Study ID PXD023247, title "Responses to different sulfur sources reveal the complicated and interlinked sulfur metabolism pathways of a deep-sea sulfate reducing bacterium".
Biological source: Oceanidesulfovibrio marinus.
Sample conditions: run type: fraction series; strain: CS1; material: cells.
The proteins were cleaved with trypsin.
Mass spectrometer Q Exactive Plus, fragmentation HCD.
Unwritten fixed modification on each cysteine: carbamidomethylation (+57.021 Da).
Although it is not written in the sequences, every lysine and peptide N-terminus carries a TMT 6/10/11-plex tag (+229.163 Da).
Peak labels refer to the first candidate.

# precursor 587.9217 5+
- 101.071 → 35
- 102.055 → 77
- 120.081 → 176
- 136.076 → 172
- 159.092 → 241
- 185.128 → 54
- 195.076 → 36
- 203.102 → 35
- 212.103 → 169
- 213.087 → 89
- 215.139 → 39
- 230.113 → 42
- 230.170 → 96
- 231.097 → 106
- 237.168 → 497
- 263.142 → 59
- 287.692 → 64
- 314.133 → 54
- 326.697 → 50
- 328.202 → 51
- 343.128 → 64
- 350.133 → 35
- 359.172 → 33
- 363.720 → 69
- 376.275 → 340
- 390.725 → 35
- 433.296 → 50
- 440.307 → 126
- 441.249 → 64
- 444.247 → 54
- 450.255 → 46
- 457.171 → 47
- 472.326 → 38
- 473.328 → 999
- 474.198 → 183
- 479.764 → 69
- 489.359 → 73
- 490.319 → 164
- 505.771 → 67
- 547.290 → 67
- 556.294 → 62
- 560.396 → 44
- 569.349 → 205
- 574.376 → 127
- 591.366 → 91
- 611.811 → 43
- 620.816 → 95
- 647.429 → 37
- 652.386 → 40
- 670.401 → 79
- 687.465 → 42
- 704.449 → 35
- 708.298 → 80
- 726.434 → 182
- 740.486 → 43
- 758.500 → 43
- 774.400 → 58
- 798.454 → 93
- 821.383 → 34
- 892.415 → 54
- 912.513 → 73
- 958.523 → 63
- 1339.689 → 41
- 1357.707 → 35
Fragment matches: 376.275 -> y1, 473.328 -> y2, 237.168 -> y2++, 574.376 -> y3, 287.692 -> y3++, 687.465 -> y4, 758.500 -> y5, 440.307 -> b2, 569.349 -> b3, 670.401 -> b4, 798.454 -> b5, 1357.707 -> b10, 740.486 -> y5-H2O, 652.386 -> b4-H2O, 1339.689 -> b10-H2O, 185.128 -> internal AI, 203.102 -> internal ET-CO, 212.103 -> internal PN, 213.087 -> internal ET-H2O, 215.139 -> internal LT, 230.113 -> internal TQ, 231.097 -> internal ET, 350.133 -> internal DYA, 359.172 -> internal PNF, 474.198 -> internal PNFD, 708.298 -> internal PNFDYA, 101.071 -> Q immonium, 102.055 -> E immonium, 120.081 -> F immonium, 136.076 -> Y immonium, 230.170 -> cleaved tag
Leading candidate: PIETQTETEVPNFDYAIALTPK (fairly high, 90%)
Modifications: only the fixed ones | Elemental formula: C128[13C]8H213N27[15N]2O42 | Mass error: +3.0 ppm | Intensity explained: 65% | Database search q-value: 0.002 | Protein match: Pyruvate:ferredoxin oxidoreductase (nifJ, A0ABX6NC80) | Residues: 763-784 | Taxon: Oceanidesulfovibrio marinus